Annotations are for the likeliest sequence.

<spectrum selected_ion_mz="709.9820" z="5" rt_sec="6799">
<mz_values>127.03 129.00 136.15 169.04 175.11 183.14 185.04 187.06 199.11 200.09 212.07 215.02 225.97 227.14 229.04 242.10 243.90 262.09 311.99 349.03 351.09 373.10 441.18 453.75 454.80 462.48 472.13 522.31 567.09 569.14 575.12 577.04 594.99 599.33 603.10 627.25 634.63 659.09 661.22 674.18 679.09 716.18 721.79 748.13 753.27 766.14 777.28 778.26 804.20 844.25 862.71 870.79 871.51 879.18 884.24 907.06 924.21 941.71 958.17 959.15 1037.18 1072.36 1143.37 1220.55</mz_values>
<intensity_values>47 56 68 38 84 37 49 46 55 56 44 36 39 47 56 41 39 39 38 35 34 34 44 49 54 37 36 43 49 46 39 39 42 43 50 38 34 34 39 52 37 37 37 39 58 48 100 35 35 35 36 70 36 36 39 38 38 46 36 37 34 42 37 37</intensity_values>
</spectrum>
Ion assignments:
175.11 y1
262.09 b5++
567.09 y5
753.27 b7
777.28 y7
778.26 y7 isotope
870.79 y17++
924.21 b8
1072.36 y10
1143.37 y11
Possible sequences:
1) IGHTNMVK(carb)LLLENNANPNLATTAGHTPLHIAAR: doubtful, 35%

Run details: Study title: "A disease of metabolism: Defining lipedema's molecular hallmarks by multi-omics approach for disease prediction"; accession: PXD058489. The sample originates from Homo sapiens. The sample: run type: fraction series; material: subcutaneous adipose tissue; fraction: gel slice 1. Peptides were produced with trypsin as the protease. Run on Orbitrap Fusion Lumos. Fragment masses are of low resolution, good to about 0.5 m/z.